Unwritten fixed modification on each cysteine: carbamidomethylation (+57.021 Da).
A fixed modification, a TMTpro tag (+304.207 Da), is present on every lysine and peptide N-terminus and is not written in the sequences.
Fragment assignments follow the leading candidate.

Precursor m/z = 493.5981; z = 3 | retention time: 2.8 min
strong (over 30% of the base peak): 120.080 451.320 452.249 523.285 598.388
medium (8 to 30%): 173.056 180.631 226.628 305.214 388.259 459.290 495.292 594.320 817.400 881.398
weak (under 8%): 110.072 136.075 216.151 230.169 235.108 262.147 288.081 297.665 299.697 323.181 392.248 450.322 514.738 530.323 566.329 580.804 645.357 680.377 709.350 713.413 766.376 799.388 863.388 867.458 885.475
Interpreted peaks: immonium F 120.080 | y(1)+ 451.320 | b(2)+ 523.285 | b(1)+ 452.249 | y(2)+ 598.388 | b(6)+ 881.398 | b(3)+ 594.320 | b(6)-CH4SO+ 817.400 | whole tag 305.214 | b(2)-CH4SO+ 459.290 | a(2)+ 495.292 | DG internal 173.056 | b(4)+ 709.350 | y(2)++ 299.697 | y(3)+ 713.413 | b(6)-H2O+ 863.388 | DGD internal 288.081 | y(5)-H2O+ 867.458 | b(3)-CH4SO+ 530.323 | a(3)+ 566.329 | b(5)+ 766.376
Peptide call: M(+15.99)AADGDFK [0.99]
Molecular formula: C52[13C]14H105N11[15N]4O20S; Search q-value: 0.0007; Protein match: Galectin-1 (LGALS1, P09382); Species: Homo sapiens; Measured neutral mass: 1477.772 Da; Peptide ends: one end was not made by the enzyme

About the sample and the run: Sample organism: Homo sapiens. Conditions of this sample: run type: fraction series; material: spinal cord tissue; extract: high-pH reversed-phase peptide fraction; fraction: 62. The peptides result from digestion with trypsin. The peptide ions were fragmented by HCD; the mass spectrometer was Orbitrap Astral.